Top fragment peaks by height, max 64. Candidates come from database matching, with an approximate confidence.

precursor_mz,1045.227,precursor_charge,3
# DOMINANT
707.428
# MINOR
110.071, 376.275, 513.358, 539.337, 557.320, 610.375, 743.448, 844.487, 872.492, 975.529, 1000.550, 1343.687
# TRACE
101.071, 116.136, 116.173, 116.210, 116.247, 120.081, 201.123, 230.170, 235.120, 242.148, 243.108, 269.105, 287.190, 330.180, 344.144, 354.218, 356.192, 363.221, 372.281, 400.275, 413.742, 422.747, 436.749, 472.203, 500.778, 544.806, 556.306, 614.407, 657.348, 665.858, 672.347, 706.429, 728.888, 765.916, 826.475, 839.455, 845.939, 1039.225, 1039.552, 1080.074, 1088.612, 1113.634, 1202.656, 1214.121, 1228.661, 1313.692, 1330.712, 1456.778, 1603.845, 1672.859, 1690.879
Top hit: (tmt)-GLLTEEQLDDIFSIQNLMHPAYK(tmt) [very likely]
Molecular formula: C136[13C]8H227N31[15N]2O42S; Matched intensity: 83%; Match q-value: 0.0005; Measured neutral mass: 3132.659 Da
Identified fragments: 101.07 imm Q, 110.07 imm H, 120.08 imm F, 201.12 internal SI, 230.17 cleaved tag, 235.12 internal HP, 242.15 internal QL, 243.11 internal QN, 269.11 internal MH, 287.19 b1, 344.14 internal LDD, 354.22 y4²⁺, 356.19 internal IQN, 372.28 a2, 376.28 y1, 400.28 b2, 422.75 y5²⁺, 472.20 internal QLDD, 513.36 b3, 539.34 y2, 544.81 y7²⁺, 610.38 y3, 614.41 b4, 657.35 y9-NH3²⁺, 665.86 y9²⁺, 707.43 y4, 743.45 b5, 765.92 y11²⁺, 839.46 y12²⁺, 844.49 y5, 872.49 b6, 975.53 y6, 1000.55 b7, 1039.23 prec-H2O³⁺, 1039.55 prec-NH3³⁺, 1088.61 y7, 1113.63 b8, 1202.66 y8, 1214.12 b19²⁺, 1228.66 b9, 1313.69 y9-NH3, 1330.71 y9, 1343.69 b10, 1456.78 b11, 1603.85 b12, 1672.86 b13-H2O, 1690.88 b13

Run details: Cleavage enzyme: trypsin. The spectra were recorded with HCD fragmentation.